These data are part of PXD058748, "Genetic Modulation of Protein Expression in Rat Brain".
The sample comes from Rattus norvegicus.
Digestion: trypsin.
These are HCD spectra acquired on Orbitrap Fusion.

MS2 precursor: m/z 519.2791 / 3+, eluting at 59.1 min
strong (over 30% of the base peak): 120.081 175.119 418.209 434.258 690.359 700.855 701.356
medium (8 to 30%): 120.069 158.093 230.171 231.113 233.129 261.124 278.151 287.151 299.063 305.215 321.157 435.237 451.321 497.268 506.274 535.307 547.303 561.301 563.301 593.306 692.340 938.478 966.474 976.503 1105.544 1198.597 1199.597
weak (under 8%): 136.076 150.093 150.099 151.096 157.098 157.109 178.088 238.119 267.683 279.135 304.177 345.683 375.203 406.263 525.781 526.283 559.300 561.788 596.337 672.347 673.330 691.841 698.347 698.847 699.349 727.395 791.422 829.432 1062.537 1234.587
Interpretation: [+304.2071]-EEFRPSAPYR
Confidence in the match: 0.99
Calculated mass: 1554.8115 Da
Mass error: +2.5 ppm
Bonds covered: 7 of 9
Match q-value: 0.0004
Source protein: 4-aminobutyrate aminotransferase, mitochondrial (Abat, P50554)
Protein's organism: Rattus norvegicus
Annotated peaks: imm. F (120.081); imm. Y (136.076); y1-H2O (157.109); y1-NH3 (158.093); y1 (175.119); internal-PY-CO (233.129); internal-PY (261.124); internal-FR (304.177); cleaved tag (305.215); y2-NH3 (321.157); y6²⁺ (345.683); a1 (406.263); y3-NH3 (418.209); b1 (434.258); y3 (435.237); y8²⁺ (497.268); y4 (506.274); b6²⁺ (525.781); b6²⁺+i (526.283); a2 (535.307); b7²⁺ (561.301); y9²⁺ (561.788); b2 (563.301); y5 (593.306); y6-H2O (672.347); y6-NH3 (673.330); y6 (690.359); y7-NH3 (829.432); y8-NH3 (976.503); y9-NH3 (1105.544)